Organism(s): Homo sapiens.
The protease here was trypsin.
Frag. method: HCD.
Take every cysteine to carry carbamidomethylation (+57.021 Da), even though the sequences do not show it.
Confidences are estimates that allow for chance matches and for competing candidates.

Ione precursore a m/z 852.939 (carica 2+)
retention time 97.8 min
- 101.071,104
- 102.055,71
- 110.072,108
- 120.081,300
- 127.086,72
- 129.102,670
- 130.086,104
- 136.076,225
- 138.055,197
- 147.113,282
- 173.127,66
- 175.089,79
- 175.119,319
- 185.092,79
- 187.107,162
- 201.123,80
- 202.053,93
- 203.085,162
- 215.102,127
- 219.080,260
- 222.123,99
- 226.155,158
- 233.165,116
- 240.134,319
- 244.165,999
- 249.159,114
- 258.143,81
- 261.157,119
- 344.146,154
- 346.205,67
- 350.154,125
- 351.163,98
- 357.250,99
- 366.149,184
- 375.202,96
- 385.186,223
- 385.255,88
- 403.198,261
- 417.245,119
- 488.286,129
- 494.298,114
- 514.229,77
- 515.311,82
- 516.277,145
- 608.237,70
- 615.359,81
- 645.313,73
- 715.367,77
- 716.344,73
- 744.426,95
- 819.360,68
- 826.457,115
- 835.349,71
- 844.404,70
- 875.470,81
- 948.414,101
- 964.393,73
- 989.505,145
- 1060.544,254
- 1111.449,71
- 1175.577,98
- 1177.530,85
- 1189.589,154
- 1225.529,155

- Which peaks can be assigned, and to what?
  147.11 [y1 +K], 244.17 [y2 +P], 357.25 [y3 +L], 515.31 [y5 +SA], 744.43 [y7 +TQ], 875.47 [y8 +M], 989.51 [y9 +N], 1060.54 [y10 +A], 1189.59 [y11 +E], 240.13 [b2 +(-17.03)-QK], 403.20 [b3 +Y], 516.28 [b4 +L], 129.10 [y1-H2O], 130.09 [y1-NH3], 226.16 [y2-H2O], 222.12 [b2-H2O], 385.19 [b3-H2O], 375.20 [a3], 488.29 [a4], 101.07 [immonium Q], 102.06 [immonium E], 136.08 [immonium Y]

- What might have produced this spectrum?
  (-17.03)-QKYLEANMTQSALPK
Reliability: 0.99
Close rivals: nothing close